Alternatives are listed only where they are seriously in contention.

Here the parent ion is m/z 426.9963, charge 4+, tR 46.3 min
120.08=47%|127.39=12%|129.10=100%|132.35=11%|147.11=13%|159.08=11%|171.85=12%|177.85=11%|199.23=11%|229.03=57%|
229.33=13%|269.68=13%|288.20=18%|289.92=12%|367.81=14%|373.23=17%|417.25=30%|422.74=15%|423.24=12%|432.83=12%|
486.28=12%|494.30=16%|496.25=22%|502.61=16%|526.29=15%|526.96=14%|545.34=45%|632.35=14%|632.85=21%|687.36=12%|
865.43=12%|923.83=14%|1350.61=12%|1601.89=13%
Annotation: 120.08 (b3-H2O++); 288.20 (y2); 373.23 (y6++); 417.25 (y3); 422.74 (precursor-NH3++++); 494.30 (y8++); 502.61 (y13+++); 526.29 (y14+++); 545.34 (y4); 632.35 (y10++)
Candidates, best first:
#1 KAGGKEFLETVKELR, very strong
Mods: none
Elemental formula: C76H129N21O23
Calculated mass: 1703.9570 Da
Precursor error: -0.5 ppm
Bond coverage: 8 of 14
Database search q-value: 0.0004
From protein: Core histone macro-H2A.2 (MACROH2A2, Q9P0M6)
Position in protein: 235-249

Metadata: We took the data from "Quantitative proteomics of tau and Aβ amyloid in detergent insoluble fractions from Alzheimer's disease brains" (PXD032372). The sample is from Homo sapiens. Recorded for this sample: material: frontal cortex; clinical group: Alzheimer's disease. Proteolysis: Lys-N. Precursors were fragmented using HCD; instrument: Orbitrap Eclipse.